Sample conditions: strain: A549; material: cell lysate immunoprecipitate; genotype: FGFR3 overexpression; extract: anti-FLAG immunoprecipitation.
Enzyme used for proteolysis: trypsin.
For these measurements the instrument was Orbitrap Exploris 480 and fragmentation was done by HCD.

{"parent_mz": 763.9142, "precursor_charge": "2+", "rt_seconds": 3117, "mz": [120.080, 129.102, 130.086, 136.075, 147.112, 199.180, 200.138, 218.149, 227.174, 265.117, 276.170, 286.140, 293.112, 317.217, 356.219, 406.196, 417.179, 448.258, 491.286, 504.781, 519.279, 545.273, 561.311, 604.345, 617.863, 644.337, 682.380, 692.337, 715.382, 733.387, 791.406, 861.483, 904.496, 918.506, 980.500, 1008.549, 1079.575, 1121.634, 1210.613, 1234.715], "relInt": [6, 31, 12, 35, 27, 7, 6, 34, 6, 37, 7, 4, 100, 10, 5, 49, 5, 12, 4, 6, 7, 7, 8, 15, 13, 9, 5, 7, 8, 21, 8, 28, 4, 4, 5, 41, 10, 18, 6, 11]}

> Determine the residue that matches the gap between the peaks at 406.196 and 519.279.
Observed 113.083, residue mass 113.084, matched to leucine or isoleucine (L/I).

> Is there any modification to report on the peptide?
No reportable modification.

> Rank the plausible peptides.
1. YELLFKEGVMVAK (0.99)

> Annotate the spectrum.
mz,ion
120.08,imm. F
129.10,y1-H2O
130.09,y1-NH3
136.08,imm. Y
147.11,y1
199.18,internal LL-CO
200.14,y2-H2O
218.15,y2
227.17,internal LL
265.12,a2
276.17,internal FK
286.14,internal EGV
293.11,b2
317.22,y3
356.22,internal ELL
406.20,b3
417.18,internal EGVM
448.26,y4
491.29,a4
504.78,y9^2
519.28,b4
604.35,y6
617.86,y11^2
682.38,y12^2
715.38,y7-H2O
733.39,y7
861.48,y8
980.50,b8
1008.55,y9
1079.58,b9
1121.63,y10
1210.61,b10
1234.72,y11

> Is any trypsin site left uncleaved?
Yes, 1; the enzyme did not cut after K6.

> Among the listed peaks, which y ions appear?
y1, y2, y3, y4, y6, y7, y8, y9, y10, y11 and y12.

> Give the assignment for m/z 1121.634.
The peak at m/z 1121.634 is assigned to y10, which represents the last 10 residues (LFKEGVMVAK), charge 1+.